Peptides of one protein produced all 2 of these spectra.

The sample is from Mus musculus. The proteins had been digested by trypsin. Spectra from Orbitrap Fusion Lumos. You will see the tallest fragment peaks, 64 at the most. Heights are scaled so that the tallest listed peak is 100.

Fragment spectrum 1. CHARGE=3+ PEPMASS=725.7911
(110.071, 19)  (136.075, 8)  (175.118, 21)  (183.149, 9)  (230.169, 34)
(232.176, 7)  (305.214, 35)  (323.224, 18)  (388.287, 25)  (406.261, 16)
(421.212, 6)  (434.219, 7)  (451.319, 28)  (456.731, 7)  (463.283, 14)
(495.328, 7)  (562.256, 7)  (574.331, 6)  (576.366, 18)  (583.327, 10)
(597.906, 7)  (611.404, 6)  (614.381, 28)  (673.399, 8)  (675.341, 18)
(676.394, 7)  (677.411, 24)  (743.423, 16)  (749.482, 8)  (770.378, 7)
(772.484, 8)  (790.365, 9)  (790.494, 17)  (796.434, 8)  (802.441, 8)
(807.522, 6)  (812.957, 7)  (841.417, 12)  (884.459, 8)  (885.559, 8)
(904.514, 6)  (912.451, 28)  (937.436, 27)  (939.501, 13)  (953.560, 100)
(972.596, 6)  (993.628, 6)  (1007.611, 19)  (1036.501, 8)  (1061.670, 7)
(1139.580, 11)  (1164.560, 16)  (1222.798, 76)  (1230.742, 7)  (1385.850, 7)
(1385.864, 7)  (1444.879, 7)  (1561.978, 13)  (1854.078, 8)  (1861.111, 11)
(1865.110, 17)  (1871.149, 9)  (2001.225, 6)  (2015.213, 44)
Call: (tmtpro)-TGITLK(tmtpro)PLEYK(tmtpro) [0.99]
Fragment matches: 136.075 is Y immonium | 305.214 is whole tag | 406.261 is b1 | 451.319 is y1 | 463.283 is b2 | 576.366 is b3 | 614.381 is y2 | 677.411 is b4 | 743.423 is y3 | 772.484 is b5-H2O | 790.494 is b5 | 885.559 is y10^2 | 953.560 is y5 | 1222.798 is b6 | 1385.864 is y6 | 1561.978 is b9

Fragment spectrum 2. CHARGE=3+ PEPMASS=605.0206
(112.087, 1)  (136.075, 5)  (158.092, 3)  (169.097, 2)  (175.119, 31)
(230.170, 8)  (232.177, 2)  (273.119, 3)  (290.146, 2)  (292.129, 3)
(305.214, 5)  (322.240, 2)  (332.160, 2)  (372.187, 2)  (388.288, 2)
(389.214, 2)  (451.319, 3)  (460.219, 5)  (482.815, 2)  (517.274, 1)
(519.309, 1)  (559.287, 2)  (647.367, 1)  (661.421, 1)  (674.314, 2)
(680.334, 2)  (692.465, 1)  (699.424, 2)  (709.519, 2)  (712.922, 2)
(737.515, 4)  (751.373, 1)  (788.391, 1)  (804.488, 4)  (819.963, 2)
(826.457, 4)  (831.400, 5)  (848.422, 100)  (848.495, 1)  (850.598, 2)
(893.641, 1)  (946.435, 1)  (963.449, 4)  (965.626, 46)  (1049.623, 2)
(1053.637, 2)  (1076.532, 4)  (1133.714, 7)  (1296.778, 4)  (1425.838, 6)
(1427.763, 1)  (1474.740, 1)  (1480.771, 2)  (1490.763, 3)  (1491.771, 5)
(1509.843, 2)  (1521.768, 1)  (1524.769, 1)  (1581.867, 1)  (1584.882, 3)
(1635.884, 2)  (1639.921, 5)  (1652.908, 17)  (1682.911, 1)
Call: (tmtpro)-K(tmtpro)LDPAYQVDR [0.99]
Fragment matches: 112.087 is R-NH3 immonium | 136.075 is Y immonium | 158.092 is y1-NH3 | 169.097 is internal PA | 175.119 is y1 | 273.119 is y2-NH3 | 290.146 is y2 | 292.129 is internal YQ | 305.214 is whole tag | 332.160 is y5-NH3^2 | 372.187 is y3-NH3 | 389.214 is y3 | 460.219 is internal PAYQ | 517.274 is y4 | 559.287 is internal PAYQV | 674.314 is internal PAYQVD | 680.334 is y5 | 709.519 is a1 | 712.922 is b7^2 | 737.515 is b1 | 751.373 is y6 | 819.963 is b9^2 | 831.400 is y7-NH3 | 848.422 is y7 | 850.598 is b2 | 963.449 is y8 | 965.626 is b3 | 1076.532 is y9 | 1133.714 is b5 | 1296.778 is b6

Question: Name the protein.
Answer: Myosin-binding protein C, fast-type (Mybpc2, Q5XKE0).

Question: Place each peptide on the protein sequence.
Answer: KLDPAYQVDR (256-265), TGITLKPLEYK (1025-1035).

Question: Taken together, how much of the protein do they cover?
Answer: The covered part amounts to 21 of 1136 residues (2%).